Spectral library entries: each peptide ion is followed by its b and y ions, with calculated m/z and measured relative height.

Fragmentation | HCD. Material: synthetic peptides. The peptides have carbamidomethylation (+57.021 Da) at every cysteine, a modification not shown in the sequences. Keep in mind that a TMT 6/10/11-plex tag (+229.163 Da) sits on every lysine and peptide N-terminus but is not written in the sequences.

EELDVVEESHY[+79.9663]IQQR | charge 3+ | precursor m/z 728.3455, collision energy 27
175.119 = 100 (y(1)+)
431.236 = 25 (y(3)+)
462.708 = 74 (y(6)++)
506.224 = 90 (y(7)++)
570.745 = 37 (y(8)++)
635.267 = 48 (y(9)++)
698.843 = 57 (b(10)++)
716.366 = 89 (b(4)+)
734.335 = 54 (y(11)++)
787.350 = 79 (y(5)+)
815.435 = 77 (b(5)+)
820.358 = 71 (b(11)++)
876.900 = 29 (b(12)++)
914.503 = 69 (b(6)+)
924.409 = 35 (y(6)+)
940.929 = 35 (b(13)++)
1043.546 = 33 (b(7)+)
1172.588 = 32 (b(8)+)
1259.620 = 27 (b(9)+)

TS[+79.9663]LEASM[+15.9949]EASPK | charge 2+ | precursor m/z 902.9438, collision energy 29
331.218 = 19 (b(1)+)
376.276 = 17 (y(1)+)
473.328 = 100 (y(2)+)
498.216 = 11 (b(2)+)
560.361 = 31 (y(3)+)
611.300 = 4 (b(3)+)
631.398 = 22 (y(4)+)
740.343 = 21 (b(4)+)
760.440 = 10 (y(5)+)
811.380 = 15 (b(5)+)
907.476 = 4 (y(6)+)
994.508 = 11 (y(7)+)
1065.545 = 13 (y(8)+)
1174.490 = 4 (b(8)+)
1194.587 = 8 (y(9)+)
1245.527 = 3 (b(9)+)
1307.671 = 8 (y(10)+)
1332.559 = 3 (b(10)+)

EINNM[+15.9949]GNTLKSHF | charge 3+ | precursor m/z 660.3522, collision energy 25
303.145 = 38 (y(2)+)
359.213 = 6 (b(1)+)
374.221 = 12 (y(4)++)
390.177 = 52 (y(3)+)
430.763 = 20 (y(5)++)
472.297 = 6 (b(2)+)
481.287 = 24 (y(6)++)
538.309 = 12 (y(7)++)
566.819 = 24 (y(8)++)
586.340 = 18 (b(3)+)
640.337 = 14 (y(9)++)
697.358 = 10 (y(10)++)
700.383 = 30 (b(4)+)
747.435 = 50 (y(4)+)
795.440 = 100 (b(10)++)
810.922 = 12 (y(12)++)
838.956 = 66 (b(11)++)
847.418 = 12 (b(5)+)
860.519 = 30 (y(5)+)
904.440 = 14 (b(6)+)
961.567 = 24 (y(6)+)
1018.482 = 12 (b(7)+)
1075.610 = 10 (y(7)+)
1119.530 = 8 (b(8)+)
1132.631 = 10 (y(8)+)

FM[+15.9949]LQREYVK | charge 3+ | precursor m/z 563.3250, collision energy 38
238.176 = 2 (y(2)++)
376.276 = 100 (y(1)+)
377.239 = 30 (b(1)+)
462.279 = 7 (y(5)++)
475.344 = 66 (y(2)+)
524.274 = 23 (b(2)+)
525.784 = 5 (b(6)++)
526.309 = 13 (y(6)++)
582.851 = 19 (y(7)++)
607.315 = 2 (b(7)++)
637.358 = 12 (b(3)+)
638.407 = 55 (y(3)+)
656.368 = 4 (y(8)++)
656.850 = 6 (b(8)++)
765.417 = 13 (b(4)+)
767.450 = 45 (y(4)+)
1311.729 = 9 (y(8)+)

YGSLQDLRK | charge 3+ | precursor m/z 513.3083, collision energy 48
266.692 = 6 (y(2)++)
323.234 = 100 (y(3)++)
376.276 = 81 (y(1)+)
380.748 = 1 (y(4)++)
393.234 = 27 (b(1)+)
444.777 = 1 (y(5)++)
450.255 = 34 (b(2)+)
501.319 = 3 (y(6)++)
537.287 = 69 (b(3)+)
544.835 = 1 (y(7)++)
573.346 = 3 (y(8)++)
581.825 = 1 (b(8)++)
645.461 = 5 (y(3)+)
650.371 = 15 (b(4)+)
778.430 = 6 (b(5)+)
888.546 = 1 (y(5)+)
893.457 = 16 (b(6)+)
1006.541 = 2 (b(7)+)
1145.684 = 1 (y(8)+)

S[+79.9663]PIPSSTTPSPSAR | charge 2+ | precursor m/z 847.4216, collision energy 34
175.119 = 26 (y(1)+)
246.156 = 4 (y(2)+)
397.169 = 100 (b(1)+)
430.241 = 12 (y(4)+)
517.273 = 1 (y(5)+)
544.273 = 8 (y(11)++)
607.305 = 29 (b(3)+)
614.326 = 22 (y(6)+)
704.358 = 1 (b(4)+)
715.373 = 8 (y(7)+)
816.421 = 7 (y(8)+)
903.453 = 6 (y(9)+)
990.485 = 7 (y(10)+)
1087.538 = 81 (y(11)+)
1200.622 = 4 (y(12)+)
1297.675 = 77 (y(13)+)